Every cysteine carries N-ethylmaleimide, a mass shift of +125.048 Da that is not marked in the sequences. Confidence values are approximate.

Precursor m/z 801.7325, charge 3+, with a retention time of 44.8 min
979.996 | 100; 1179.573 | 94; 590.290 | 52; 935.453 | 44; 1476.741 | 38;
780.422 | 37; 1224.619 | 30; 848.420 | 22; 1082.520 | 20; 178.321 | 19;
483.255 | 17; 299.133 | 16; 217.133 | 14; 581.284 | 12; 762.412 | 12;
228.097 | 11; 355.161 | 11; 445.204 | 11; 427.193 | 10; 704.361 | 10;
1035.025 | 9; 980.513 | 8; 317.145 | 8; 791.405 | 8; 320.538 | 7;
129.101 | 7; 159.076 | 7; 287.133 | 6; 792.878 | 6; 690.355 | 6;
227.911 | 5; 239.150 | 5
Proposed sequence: ASSAQPEQKPTVPFSGSGNTLSGR [strong]
Mods: none
Theoretical neutral mass: 2402.1826 Da
Precursor error: -2.9 ppm
Matched intensity: 81%
Bond coverage: 10 of 23
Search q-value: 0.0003
Precursor neutral mass: 2402.176 Da
Order taken from the database: A1-S2, S3-A4, P6-K9, P10-V12, G18-R24
Fragment annotation:
  704.361 y7
  791.405 y8
  848.420 y9
  935.453 y10
  1082.520 y11
  1179.573 y12
  590.290 y12++
  1476.741 y15
  979.996 y19++
  159.076 b2
  317.145 b4
  445.204 b5
  1224.619 b12
  581.284 y12-H2O++
  1035.025 y20-H2O++
  228.097 b3-H2O
  299.133 b4-H2O
  427.193 b5-H2O
  287.133 internal SAQ
  355.161 internal QPE
  483.255 internal PEQK

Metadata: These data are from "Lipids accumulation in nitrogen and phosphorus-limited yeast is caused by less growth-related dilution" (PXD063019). Species listed for the study: Yarrowia lipolytica and Rhodotorula toruloides. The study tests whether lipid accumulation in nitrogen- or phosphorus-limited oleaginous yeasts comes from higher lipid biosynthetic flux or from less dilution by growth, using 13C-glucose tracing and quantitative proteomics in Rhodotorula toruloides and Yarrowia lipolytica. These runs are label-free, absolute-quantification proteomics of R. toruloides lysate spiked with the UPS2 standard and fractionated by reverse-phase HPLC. Sample conditions: strain: IFO0880; material: cells; method: label-free data-dependent acquisition, Orbitrap Fusion Lumos. Cleaved with trypsin. Frag. method: HCD.